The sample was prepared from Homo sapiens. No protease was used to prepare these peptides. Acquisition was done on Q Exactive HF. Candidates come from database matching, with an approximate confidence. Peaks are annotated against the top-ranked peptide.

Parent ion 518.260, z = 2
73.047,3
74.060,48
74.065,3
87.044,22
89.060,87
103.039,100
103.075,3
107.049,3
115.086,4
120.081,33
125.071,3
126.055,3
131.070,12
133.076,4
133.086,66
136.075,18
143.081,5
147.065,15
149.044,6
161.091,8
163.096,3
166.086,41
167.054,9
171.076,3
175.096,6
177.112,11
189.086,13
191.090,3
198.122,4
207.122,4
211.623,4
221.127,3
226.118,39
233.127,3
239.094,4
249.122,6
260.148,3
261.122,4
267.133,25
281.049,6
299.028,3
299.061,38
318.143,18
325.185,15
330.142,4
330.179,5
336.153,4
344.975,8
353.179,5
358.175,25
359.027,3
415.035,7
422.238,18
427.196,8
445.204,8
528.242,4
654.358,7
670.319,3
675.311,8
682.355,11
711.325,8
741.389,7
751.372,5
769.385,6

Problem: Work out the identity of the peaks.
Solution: y1 (166.086); y2 (267.133); y6 (711.325); b2 (226.118); b3 (325.185); b4 (422.238); b6 (682.355); b7 (769.385); y2-H2O (249.122); y3-H2O (336.153); b7-H2O (751.372); a2 (198.122); a6 (654.358); a7 (741.389); int(PPY) (358.175); int(PPYS) (445.204); Imm-T (74.060); Imm-F (120.081); Imm-Y (136.075)

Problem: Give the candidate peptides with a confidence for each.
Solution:
  PQVPPYSTF [99%]